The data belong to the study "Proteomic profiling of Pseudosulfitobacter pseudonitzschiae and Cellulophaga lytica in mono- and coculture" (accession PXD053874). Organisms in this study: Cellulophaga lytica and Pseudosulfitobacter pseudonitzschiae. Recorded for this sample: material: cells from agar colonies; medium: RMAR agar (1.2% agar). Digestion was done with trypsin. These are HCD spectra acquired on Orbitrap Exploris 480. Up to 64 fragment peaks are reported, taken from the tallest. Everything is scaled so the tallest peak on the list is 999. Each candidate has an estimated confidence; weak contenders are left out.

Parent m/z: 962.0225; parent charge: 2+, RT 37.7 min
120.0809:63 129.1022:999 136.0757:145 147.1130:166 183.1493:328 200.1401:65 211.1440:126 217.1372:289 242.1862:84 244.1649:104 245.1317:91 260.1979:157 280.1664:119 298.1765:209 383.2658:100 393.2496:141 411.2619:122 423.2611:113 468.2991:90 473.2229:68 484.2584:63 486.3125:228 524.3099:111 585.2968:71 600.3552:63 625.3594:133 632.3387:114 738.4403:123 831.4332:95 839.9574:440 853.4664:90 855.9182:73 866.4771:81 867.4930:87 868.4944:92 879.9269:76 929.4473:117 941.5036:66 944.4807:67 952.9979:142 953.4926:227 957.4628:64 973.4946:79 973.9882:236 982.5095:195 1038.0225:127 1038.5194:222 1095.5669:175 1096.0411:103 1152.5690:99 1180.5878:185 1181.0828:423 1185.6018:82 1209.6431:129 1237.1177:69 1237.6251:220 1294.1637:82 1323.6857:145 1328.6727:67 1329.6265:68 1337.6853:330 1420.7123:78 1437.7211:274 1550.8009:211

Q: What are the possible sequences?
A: MIKLNNNIEDLTTYLK 99%

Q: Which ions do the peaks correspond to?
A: 129.10 = y1-H2O | 136.08 = immonium Y | 147.11 = y1 | 217.14 = a2 | 242.19 = y2-H2O | 245.13 = b2 | 260.20 = y2 | 423.26 = y3 | 468.30 = b4-H2O | 486.31 = b4 | 524.31 = y4 | 600.36 = b5 | 625.36 = y5 | 738.44 = y6 | 831.43 = y14-NH3++ | 839.96 = y14++ | 853.47 = y7 | 982.51 = y8 | 1185.60 = b10 | 1209.64 = y10 | 1323.69 = y11 | 1420.71 = y12-NH3 | 1437.72 = y12 | 1550.80 = y13

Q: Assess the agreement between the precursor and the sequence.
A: Against the calculated m/z of 962.0164, the error is +6.3 ppm.

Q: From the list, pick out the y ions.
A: y1, y2, y3, y4, y5, y6, y7, y8, y10, y11, y12, y13 and y14.

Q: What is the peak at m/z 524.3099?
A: The peak at m/z 524.3099 is the ion y4, which here means the last 4 residues (TYLK), charge 1+.